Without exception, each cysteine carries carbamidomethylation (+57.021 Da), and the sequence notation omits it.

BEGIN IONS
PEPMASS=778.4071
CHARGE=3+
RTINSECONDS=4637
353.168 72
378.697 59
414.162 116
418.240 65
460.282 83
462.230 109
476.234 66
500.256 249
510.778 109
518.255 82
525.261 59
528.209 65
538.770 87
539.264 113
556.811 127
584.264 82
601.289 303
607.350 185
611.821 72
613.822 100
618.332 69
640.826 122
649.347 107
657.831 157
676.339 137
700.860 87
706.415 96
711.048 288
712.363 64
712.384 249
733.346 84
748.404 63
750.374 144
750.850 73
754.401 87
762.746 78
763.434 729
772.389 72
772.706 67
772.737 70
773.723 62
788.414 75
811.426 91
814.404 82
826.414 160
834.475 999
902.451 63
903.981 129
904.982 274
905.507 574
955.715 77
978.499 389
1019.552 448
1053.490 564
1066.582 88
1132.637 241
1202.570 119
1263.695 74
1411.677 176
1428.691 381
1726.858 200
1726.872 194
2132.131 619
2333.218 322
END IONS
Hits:
- SDPNIGKNPMFLNAAGVFDVVK - 0.99
Monoisotopic mass: 2332.1886 Da | Mass error: +4.7 ppm | Cleavages seen: 15 of 21 | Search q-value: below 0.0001 | Source protein: Periplasmic chaperone PpiD (SAMN05444388_101527, A0A1M6QR55) | Residues: 111-132 | Observed mass: 2332.199 Da
Fragment ions:
460.282: y4
607.350: y5
706.415: y6
763.434: y7
834.475: y8
905.507: y9
1019.552: y10
1132.637: y11
754.401: y14 2+
811.426: y15 2+
903.981: y17 2+
711.048: y20 3+
414.162: b4
584.264: b6
712.363: b7
826.414: b8
462.230: b9 2+
601.289: b11 2+
657.831: b12 2+
1428.691: b13
750.374: b14 2+
814.404: b16 2+
1726.858: b17
1411.677: b13-NH3
772.389: parent-H2O 3+
772.737: parent-NH3 3+

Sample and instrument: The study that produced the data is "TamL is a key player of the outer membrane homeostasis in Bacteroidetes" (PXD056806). organism=Flavobacterium johnsoniae. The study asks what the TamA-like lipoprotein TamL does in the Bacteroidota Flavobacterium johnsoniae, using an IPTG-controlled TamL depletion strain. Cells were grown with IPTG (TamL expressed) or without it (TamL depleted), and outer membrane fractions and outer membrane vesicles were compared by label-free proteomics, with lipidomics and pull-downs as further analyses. Sample details: medium: CYE medium. Proteins were cut into peptides with trypsin. Instrument | timsTOF Pro.